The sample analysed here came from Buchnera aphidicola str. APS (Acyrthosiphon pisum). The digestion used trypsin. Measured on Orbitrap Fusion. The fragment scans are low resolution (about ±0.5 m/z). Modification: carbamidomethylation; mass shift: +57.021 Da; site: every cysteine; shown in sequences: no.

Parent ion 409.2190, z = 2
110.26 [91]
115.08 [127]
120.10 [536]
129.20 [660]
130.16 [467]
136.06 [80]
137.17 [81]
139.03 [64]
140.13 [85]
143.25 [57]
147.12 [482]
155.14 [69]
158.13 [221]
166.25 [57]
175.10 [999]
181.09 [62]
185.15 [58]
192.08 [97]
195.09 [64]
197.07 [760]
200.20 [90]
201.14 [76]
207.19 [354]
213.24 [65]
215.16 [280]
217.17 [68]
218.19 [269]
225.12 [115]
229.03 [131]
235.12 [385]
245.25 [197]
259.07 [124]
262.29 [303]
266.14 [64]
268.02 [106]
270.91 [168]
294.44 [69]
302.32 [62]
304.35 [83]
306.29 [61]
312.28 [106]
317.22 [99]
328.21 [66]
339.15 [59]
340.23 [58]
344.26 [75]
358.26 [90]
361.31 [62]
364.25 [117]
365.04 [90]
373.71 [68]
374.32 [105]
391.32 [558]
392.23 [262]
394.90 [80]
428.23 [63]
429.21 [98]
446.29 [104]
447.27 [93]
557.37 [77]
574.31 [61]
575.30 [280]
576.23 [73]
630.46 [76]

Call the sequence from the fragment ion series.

Charge 2+ and m/z 409.2190 put the neutral mass of the precursor at 816.423 Da.

y series read C-terminus first; origin at water plus a proton (19.018):
y1 147.12: +128.10 = K/Q
y2 218.19: +71.07 = A
y3 317.22: +99.03 = V
y4 446.29: +129.07 = E
y5 575.30: +129.01 = E
Remaining mass between the last y ion and MH+: 242.13 = tentatively E + L/I, or K/Q + N, order unknown

Together the steps give {242.13}EEVA(K/Q), with each open stretch written as its mass.

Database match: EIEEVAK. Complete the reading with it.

Gap 242.13 -> EI (242.127)
Whole peptide: calculated 816.423 Da, measured 816.423.

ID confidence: 99%
Assigned peaks: {"129.20": "y1-H2O", "147.12": "y1", "200.20": "y2-H2O", "215.16": "a2", "218.19": "y2", "225.12": "b2-H2O", "317.22": "y3", "344.26": "a3", "428.23": "y4-H2O", "429.21": "y4-NH3", "446.29": "y4", "557.37": "y5-H2O", "575.30": "y5", "576.23": "y5 M+1"}